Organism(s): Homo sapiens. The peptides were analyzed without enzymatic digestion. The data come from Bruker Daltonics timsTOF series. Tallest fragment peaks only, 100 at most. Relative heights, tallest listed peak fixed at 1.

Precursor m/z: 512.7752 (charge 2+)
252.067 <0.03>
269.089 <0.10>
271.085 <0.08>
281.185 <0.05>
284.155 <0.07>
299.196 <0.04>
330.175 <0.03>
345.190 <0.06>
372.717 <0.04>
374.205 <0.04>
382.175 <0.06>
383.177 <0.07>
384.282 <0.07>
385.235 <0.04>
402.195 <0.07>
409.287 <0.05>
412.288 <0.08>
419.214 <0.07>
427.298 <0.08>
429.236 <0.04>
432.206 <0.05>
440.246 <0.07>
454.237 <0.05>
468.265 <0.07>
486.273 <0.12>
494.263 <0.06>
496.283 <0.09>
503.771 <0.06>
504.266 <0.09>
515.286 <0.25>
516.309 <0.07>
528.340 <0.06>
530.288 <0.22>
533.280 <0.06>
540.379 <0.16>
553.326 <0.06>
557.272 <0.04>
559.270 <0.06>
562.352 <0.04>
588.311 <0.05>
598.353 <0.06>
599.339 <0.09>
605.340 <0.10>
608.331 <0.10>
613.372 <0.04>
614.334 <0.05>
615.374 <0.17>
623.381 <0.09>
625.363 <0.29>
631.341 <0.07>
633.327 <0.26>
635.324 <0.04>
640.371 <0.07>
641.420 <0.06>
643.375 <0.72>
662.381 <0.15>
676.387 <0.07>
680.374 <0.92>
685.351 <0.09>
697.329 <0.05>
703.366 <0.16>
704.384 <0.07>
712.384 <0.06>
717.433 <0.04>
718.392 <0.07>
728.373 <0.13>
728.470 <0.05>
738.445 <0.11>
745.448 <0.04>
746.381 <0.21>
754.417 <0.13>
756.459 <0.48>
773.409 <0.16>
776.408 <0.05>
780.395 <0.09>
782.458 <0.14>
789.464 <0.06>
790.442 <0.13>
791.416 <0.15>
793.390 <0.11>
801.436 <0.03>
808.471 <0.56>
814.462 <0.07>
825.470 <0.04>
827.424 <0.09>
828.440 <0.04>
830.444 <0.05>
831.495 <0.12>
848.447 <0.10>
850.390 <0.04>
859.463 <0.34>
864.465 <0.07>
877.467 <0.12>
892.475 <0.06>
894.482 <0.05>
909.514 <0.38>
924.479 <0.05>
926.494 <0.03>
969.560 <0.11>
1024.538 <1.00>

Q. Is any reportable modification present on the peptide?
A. Negative.

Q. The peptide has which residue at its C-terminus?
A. F, phenylalanine.

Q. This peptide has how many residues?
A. Length: 9 residues.

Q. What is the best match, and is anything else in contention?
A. DTKGKILCF (0.99)

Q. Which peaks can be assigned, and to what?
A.
269.089 → y2
374.205 → a4
382.175 → y3
402.195 → b4
412.288 → internal GKIL
427.298 → internal KGKI
503.771 → parent-H2O^2
504.266 → parent-NH3^2
530.288 → b5
615.374 → a6
625.363 → b6-H2O
643.375 → b6
680.374 → y6
728.470 → a7
738.445 → b7-H2O
756.459 → b7
808.471 → y7
859.463 → b8
892.475 → y8-NH3
909.514 → y8
1024.538 → parent